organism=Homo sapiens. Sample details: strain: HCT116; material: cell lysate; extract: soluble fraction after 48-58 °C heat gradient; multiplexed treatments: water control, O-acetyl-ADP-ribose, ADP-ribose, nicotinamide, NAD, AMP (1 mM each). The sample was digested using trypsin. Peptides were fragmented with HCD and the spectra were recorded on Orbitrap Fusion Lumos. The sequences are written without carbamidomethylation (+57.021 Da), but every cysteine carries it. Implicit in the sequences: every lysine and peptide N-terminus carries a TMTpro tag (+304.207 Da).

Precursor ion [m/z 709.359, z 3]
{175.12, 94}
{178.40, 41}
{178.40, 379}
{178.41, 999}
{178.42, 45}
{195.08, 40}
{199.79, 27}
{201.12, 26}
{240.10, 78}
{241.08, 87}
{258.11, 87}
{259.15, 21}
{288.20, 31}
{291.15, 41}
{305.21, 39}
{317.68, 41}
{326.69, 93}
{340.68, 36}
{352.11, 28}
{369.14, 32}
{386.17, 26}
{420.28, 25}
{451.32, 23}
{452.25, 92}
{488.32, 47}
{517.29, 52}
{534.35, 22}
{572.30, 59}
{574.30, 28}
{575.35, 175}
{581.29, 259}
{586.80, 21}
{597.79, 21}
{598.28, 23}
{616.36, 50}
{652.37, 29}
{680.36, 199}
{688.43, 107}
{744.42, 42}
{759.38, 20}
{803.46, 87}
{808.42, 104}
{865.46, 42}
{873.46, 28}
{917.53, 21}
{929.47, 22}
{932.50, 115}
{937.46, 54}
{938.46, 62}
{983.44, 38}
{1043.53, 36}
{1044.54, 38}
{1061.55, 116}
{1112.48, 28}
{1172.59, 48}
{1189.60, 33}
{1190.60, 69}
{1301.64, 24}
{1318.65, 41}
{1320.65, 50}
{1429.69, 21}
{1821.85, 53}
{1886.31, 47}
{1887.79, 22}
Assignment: M(ox)EVQEQEEDISSLIR, high, 99%
PTMs: oxidation on M1; Molecular formula: C82[13C]7H149N21[15N]2O34S; Matched intensity: 42%; Backbone bonds with an ion: 13 of 14; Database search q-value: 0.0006; Protein: DNA-dependent protein kinase catalytic subunit (PRKDC, P78527); Residues: 3218-3232; Stretches of unproven order: S12-L13
Peak labels:
y1: 175.12
y2: 288.20
whole tag: 305.21
int. QEQ: 386.17
b1: 452.25
y4: 488.32
b2-CH4SO: 517.29
y5: 575.35
b2: 581.29
b3-CH4SO: 616.36
a3: 652.37
b3: 680.36
y6: 688.43
b4-CH4SO: 744.42
y7: 803.46
b4: 808.42
b5-CH4SO: 873.46
y8: 932.50
b5: 937.46
b5 isotope: 938.46
y9-H2O: 1043.53
y9-H2O isotope: 1044.54
y9: 1061.55
y10: 1189.60
y11: 1318.65
y12-NH3: 1429.69
b13-NH3: 1821.85